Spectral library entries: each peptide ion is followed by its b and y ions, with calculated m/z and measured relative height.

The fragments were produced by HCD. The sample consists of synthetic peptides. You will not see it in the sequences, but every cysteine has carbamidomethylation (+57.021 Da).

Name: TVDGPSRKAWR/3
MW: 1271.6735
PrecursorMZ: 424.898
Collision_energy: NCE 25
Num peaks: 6
201.123 12 b2
316.150 1 b3
450.762 2 y7++
479.272 37 y8++
536.786 100 y9++
586.320 7 y10++

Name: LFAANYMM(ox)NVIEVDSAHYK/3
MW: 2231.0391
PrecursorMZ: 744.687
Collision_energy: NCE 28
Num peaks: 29
147.113 10 y1
261.160 80 b2
310.176 13 y2
332.197 38 b3
403.234 7 b4
447.235 11 y3
474.725 3 y8++
517.277 7 b5
518.272 8 y4
531.267 9 y9++
605.304 23 y5
680.340 14 b6
711.340 13 y12++
720.331 36 y6
776.860 18 y13++
811.381 4 b7
819.400 45 y7
858.392 16 y14++
915.413 28 y15++
948.442 84 y8
950.932 19 y16++
986.451 57 y17++
1059.985 8 y18++
1061.526 100 y9
1072.459 15 b9
1160.595 8 y10
1171.527 12 b10
1274.638 16 y11
1421.673 9 y12

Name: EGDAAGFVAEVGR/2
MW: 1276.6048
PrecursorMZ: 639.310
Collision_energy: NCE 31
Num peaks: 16
175.119 16 y1
187.071 8 b2
232.140 8 y2
302.098 14 b3
331.209 9 y3
373.135 6 b4
444.173 5 b5
460.251 9 y4
531.289 34 y5
630.357 41 y6
648.262 4 b7
777.425 21 y7
834.447 100 y8
905.484 39 y9
976.521 11 y10
1091.548 4 y11